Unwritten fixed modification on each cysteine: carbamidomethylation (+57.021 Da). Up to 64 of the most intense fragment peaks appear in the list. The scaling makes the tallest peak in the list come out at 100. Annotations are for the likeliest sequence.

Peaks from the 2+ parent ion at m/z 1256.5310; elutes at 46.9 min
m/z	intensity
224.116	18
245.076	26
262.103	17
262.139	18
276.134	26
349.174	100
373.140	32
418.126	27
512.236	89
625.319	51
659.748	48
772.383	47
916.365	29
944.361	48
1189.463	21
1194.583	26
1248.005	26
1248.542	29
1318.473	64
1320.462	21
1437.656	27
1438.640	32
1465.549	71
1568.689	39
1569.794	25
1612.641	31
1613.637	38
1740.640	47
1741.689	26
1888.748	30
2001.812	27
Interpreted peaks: y2 262.139 | y3 349.174 | y4 512.236 | y5 625.319 | y6 772.383 | y9 1194.583 | y11 1437.656 | y12 1568.689 | b3 418.126 | b7 944.361 | b9 1189.463 | b10 1318.473 | b10++ 659.748 | b11 1465.549 | b12 1612.641 | a7 916.365 | parent-NH3++ 1248.005 | internal ED 245.076 | internal QF 276.134 | b12 M+1 1613.637
Likeliest peptide: (ac)-MEDQFNHMNEFFQFLYSDK 0.99
Mods: acetylation on the N-terminus | Elemental formula: C114H154N26O35S2 | Precursor mass error: -1.5 ppm | Intensity explained: 74% | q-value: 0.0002 | Neutral mass: 2511.047 Da

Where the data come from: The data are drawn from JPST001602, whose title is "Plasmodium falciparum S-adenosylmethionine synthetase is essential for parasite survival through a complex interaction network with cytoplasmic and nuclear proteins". Conditions of this sample: organism: Plasmodium falciparum; strain: NF54; extract: streptavidin pull-down of biotinylated proteins; method: nanoLC-MS/MS Orbitrap Exploris 480 DDA positive mode. The sample was digested using trypsin. The data were collected using HCD fragmentation.